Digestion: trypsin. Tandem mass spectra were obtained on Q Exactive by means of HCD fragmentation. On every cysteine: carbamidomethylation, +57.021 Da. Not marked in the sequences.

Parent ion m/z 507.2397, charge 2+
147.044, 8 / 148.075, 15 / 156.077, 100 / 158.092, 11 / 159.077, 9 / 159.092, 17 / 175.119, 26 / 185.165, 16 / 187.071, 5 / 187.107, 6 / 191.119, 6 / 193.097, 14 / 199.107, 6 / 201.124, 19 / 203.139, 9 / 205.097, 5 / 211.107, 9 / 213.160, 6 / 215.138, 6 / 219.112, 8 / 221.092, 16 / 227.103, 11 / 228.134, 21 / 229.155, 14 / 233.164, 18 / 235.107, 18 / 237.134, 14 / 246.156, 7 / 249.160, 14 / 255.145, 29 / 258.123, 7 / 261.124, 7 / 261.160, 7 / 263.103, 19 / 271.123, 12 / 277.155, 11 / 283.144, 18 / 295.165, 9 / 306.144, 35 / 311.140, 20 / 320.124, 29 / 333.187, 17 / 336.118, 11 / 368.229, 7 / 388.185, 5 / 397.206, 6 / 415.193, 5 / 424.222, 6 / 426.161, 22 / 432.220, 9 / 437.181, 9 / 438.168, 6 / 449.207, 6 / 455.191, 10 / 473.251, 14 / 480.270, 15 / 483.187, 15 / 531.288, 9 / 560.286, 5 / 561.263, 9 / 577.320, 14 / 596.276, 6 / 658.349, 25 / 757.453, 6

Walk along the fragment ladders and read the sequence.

Precursor neutral mass is 1012.465 Da (m/z 507.2397, charge state 2+).

y series read C-terminus first; origin at water plus a proton (19.018):
y1 156.077: +137.059 = H
y2 255.145: +99.068 = V
y3 368.229: +113.084 = L/I
y4 531.288: +163.059 = Y
Taking the last y ion from MH+ leaves 482.18 = a gap (residues unknown)

Reading from the N-terminal end, the b series starts at a proton (1.007):
b2 221.092: +220.085 = a gap that could be G + Y
b3 336.118: +115.026 = D
b4 483.187: +147.069 = F

These singly charged ions give only part of the sequence: <gap 220.085>DFYLVH. Each L may be isoleucine.

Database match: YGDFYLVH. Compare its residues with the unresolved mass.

Gap 220.085 -> YG (220.085)
Total: 1012.465 Da calculated, 1012.465 Da from the precursor.

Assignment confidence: firm
Fragment assignments: [(156.08, "y1"), (193.10, "a2"), (221.09, "b2"), (237.13, "y2-H2O"), (255.15, "y2"), (320.12, "internal-GDF"), (336.12, "b3"), (368.23, "y3"), (424.22, "internal-FYL"), (455.19, "a4"), (483.19, "b4"), (531.29, "y4")]